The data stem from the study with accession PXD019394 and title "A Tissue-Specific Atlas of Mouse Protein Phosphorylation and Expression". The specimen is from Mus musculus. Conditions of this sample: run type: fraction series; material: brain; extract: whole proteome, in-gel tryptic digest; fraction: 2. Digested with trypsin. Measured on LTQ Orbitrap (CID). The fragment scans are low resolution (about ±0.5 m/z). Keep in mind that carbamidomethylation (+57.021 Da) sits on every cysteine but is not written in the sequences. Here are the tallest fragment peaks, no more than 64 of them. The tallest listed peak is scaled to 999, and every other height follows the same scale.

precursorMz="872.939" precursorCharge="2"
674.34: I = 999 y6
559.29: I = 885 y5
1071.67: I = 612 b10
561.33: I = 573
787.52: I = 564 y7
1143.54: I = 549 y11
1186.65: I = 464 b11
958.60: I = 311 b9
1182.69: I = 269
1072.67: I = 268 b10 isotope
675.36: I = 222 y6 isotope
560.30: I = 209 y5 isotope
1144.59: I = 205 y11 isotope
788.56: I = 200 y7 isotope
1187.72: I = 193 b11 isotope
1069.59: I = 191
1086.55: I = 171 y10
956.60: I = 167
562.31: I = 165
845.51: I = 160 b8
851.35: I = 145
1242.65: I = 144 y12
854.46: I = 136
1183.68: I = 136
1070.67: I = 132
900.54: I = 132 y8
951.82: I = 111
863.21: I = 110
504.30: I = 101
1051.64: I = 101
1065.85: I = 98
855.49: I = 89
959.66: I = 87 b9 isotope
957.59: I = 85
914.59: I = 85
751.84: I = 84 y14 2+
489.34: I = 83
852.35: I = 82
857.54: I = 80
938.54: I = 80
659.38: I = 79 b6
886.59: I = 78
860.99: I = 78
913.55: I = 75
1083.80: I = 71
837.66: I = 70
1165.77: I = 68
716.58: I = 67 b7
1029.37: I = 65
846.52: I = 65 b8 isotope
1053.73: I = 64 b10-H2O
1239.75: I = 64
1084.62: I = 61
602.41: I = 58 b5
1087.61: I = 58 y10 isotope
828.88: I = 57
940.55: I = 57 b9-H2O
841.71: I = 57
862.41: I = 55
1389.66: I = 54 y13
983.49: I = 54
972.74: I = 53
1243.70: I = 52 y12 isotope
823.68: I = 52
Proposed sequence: IELFVGGELIDPGDDR (confident)
Theoretical neutral mass: 1743.8679 Da; Bonds covered: 10 of 15; Protein: Ubiquitin carboxyl-terminal hydrolase 9X (Usp9x, P70398); Location: 932-947